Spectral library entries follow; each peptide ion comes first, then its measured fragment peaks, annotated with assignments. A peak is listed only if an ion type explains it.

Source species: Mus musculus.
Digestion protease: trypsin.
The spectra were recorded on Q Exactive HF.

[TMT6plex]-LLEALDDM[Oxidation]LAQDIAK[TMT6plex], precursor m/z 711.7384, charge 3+
[656.419, 999](b4) [447.314, 932](y2)
[999.558, 832](b7) [585.383, 584](b3)
[376.276, 543](y1) [560.398, 438](y3)
[230.171, 427](tag ion) [675.425, 337](y4)
[769.504, 333](b5) [884.531, 228](b6)
[803.484, 200](y5) [343.255, 183](b1)
[456.339, 175](b2) [1146.594, 171](b8)
[378.097, 149](int(DDM[Oxidation])) [1082.595, 143](b8-CH4SO)
[263.070, 129](int(DM[Oxidation])) [874.522, 126](y6)
[786.458, 122](y5-NH3) [244.093, 105](int(QD))
[344.145, 90](int(LDD)) [315.130, 88](int(AQD))
[981.546, 67](b7-H2O) [200.103, 65](int(AQ))
[315.259, 64](a1) [229.119, 61](int(LD))
[741.508, 57](a5) [185.129, 52](int(AL))
[557.388, 51](a3) [628.424, 51](a4)
[157.134, 50](int(AL-CO)) [101.072, 47](Imm-Q)
[415.183, 45](int(ALDD)) [638.407, 42](b4-H2O)
[231.061, 39](int(DD)) [300.155, 39](int(ALD))
[393.241, 39](y5-H2O++) [785.474, 37](y5-H2O)
[491.181, 33](int(LDDM[Oxidation])) [233.132, 29](int(M[Oxidation]L-CO))
[428.344, 28](a2) [201.124, 27](int(LD-CO))
[987.602, 26](y7) [1195.674, 23](b9-CH4SO)
[751.494, 23](b5-H2O) [357.177, 21](int(QDI))
[261.127, 20](int(M[Oxidation]L)) [866.521, 20](b6-H2O)
[428.214, 19](int(LAQD)) [1259.680, 12](b9)
[856.531, 11](a6) [359.250, 11](y1-NH3)
[203.067, 10](int(DD-CO))
P(correct): 0.99

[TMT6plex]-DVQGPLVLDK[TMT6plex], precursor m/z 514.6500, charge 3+
[629.346, 999](b4) [376.276, 466](y1)
[491.303, 406](y2) [604.388, 365](y3)
[572.325, 274](b3) [230.170, 272](tag ion)
[811.489, 217](a6) [444.266, 190](b2)
[839.485, 183](b6) [345.197, 164](b1)
[703.456, 96](y4) [416.270, 95](a2)
[183.150, 75](int(PL-CO)) [726.400, 71](b5)
[612.319, 52](b4-NH3) [155.081, 42](int(GP))
[544.330, 40](a3) [601.351, 39](a4)
[211.144, 38](int(PL)) [101.072, 12](Imm-Q)
[816.538, 10](y5) [822.459, 10](b6-NH3)
P(correct): 0.99

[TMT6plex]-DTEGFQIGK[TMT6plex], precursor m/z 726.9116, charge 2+
[230.171, 999](tag ion) [907.438, 326](b6)
[433.298, 300](y2) [345.198, 285](b1)
[376.276, 247](y1) [779.379, 223](b5)
[751.384, 204](a5) [632.309, 168](b4)
[575.290, 144](b3) [546.382, 142](y3)
[446.245, 105](b2) [418.250, 91](a2)
[879.446, 87](a6) [878.531, 86](y6)
[674.442, 68](y4) [547.294, 68](a3)
[1108.618, 61](y8) [120.081, 58](Imm-F)
[101.072, 55](Imm-Q) [1020.518, 48](b7)
[657.414, 40](y4-NH3) [333.156, 25](int(GFQ))
[1007.571, 23](y7) [102.056, 22](Imm-E)
[1077.538, 21](b8) [288.119, 18](int(TEG))
[889.424, 16](b6-H2O) [428.234, 14](b2-H2O)
[557.276, 12](b3-H2O) [528.371, 12](y3-H2O)
P(correct): 0.99

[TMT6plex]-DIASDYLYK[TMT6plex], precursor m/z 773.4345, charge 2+
[230.170, 999](tag ion) [345.197, 818](b1)
[731.378, 712](b5) [376.276, 546](y1)
[539.340, 345](y2) [458.281, 286](b2)
[894.441, 277](b6) [529.319, 209](b3)
[136.076, 206](Imm-Y) [430.287, 206](a2)
[815.487, 191](y4) [1007.525, 137](b7)
[652.424, 114](y3) [1088.585, 90](y7)
[866.445, 81](a6) [616.350, 78](b4)
[1017.550, 76](y6) [1201.668, 53](y8)
[979.529, 50](a7) [1170.591, 46](b8)
[713.369, 44](b5-H2O) [930.517, 41](y5)
[501.324, 40](a3) [588.357, 38](a4)
[366.130, 29](int(SDY)) [274.103, 24](int(ASD))
[598.340, 20](b4-H2O) [437.167, 20](int(ASDY))
[159.076, 20](int(AS)) [277.154, 19](int(YL))
P(correct): 0.99

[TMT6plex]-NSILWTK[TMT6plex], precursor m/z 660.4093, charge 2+
[230.171, 999](tag ion) [376.276, 375](y1)
[431.246, 241](b2) [544.331, 199](b3)
[477.324, 158](y2) [657.415, 153](b4)
[344.213, 153](b1) [663.405, 122](y3)
[776.490, 102](y4) [403.252, 100](a2)
[516.335, 96](a3) [159.092, 50](Imm-W)
[316.219, 46](a1) [815.497, 44](a5)
[843.495, 32](b5) [526.322, 32](b3-H2O)
[629.420, 14](a4) [944.540, 12](b6)
[640.387, 12](b4-NH3) [889.574, 11](y5)
[976.596, 10](y6)
P(correct): 0.99